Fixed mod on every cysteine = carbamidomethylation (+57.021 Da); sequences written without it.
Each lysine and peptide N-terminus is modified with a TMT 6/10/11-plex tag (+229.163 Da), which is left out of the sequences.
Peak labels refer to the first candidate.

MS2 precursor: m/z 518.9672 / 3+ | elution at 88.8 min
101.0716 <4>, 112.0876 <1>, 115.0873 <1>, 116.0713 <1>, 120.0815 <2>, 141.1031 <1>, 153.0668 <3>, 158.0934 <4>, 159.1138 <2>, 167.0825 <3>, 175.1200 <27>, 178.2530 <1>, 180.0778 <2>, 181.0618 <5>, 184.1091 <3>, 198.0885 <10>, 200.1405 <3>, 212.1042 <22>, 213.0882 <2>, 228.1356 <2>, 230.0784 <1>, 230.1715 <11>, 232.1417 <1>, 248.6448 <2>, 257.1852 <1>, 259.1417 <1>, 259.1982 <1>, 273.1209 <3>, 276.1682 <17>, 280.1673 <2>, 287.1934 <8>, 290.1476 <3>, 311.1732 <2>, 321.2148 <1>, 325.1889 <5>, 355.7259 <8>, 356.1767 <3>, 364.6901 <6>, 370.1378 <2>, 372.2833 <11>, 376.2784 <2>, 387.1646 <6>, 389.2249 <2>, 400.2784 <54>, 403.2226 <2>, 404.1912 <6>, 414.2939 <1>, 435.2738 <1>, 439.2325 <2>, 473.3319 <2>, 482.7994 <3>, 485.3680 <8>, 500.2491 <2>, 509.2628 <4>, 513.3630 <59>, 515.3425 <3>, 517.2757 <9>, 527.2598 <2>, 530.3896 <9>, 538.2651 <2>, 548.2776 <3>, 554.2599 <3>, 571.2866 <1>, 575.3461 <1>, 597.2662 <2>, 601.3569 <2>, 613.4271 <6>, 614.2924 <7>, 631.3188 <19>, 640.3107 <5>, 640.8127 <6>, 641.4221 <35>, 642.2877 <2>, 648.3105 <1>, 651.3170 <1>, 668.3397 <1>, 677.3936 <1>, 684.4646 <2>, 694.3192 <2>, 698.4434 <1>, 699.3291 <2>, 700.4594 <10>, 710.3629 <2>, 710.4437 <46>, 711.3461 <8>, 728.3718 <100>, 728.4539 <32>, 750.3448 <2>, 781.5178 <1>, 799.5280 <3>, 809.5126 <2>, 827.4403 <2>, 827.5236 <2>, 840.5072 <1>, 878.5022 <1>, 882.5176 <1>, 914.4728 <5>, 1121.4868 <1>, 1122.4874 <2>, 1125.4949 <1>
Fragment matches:
175.12 → y1
290.15 → y2
404.19 → y3
517.28 → y4
259.14 → y4++
631.32 → y5
728.37 → y6
364.69 → y6++
827.44 → y7
914.47 → y8
287.19 → b1
400.28 → b2
513.36 → b3
641.42 → b4
728.45 → b5
827.52 → b6
158.09 → y1-NH3
273.12 → y2-NH3
387.16 → y3-NH3
500.25 → y4-NH3
614.29 → y5-NH3
710.36 → y6-H2O
711.35 → y6-NH3
356.18 → y6-NH3++
710.44 → b5-H2O
809.51 → b6-H2O
259.20 → a1
372.28 → a2
485.37 → a3
613.43 → a4
700.46 → a5
799.53 → a6
184.11 → int. PN-CO
200.14 → int. NI-CO
212.10 → int. PN
228.14 → int. NI
230.08 → int. ND
311.17 → int. VPN
325.19 → int. PNI
439.23 → int. PNIN
554.26 → int. PNIND
101.07 → imm. Q
112.09 → imm. R-NH3
230.17 → whole tag
Potential peptides:
1. GLLQSVPNINDR (near certain, 99%)
Mods: only the fixed ones
Molecular formula: C64[13C]4H116N19[15N]O21
Error: +4.4 ppm
Cleavages seen: 11 of 11
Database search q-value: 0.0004
From protein: Oligopeptide/dipeptide ABC transporter, ATPase subunit (Dhaf_3018, B8FZY0)
Protein positions: 254-265
Species: Desulfitobacterium hafniense
Precursor neutral mass: 1553.880 Da

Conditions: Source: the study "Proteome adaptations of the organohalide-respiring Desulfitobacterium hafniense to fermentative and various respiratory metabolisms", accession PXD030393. The sample was sourced from Desulfitobacterium hafniense DCB-2. Conditions of this sample: strain: DCB-2; material: cells; extract: OFF-Gel peptide fraction; fraction: 06. The digesting enzyme was trypsin. MS instrument: Orbitrap Fusion Lumos | fragmentation: HCD.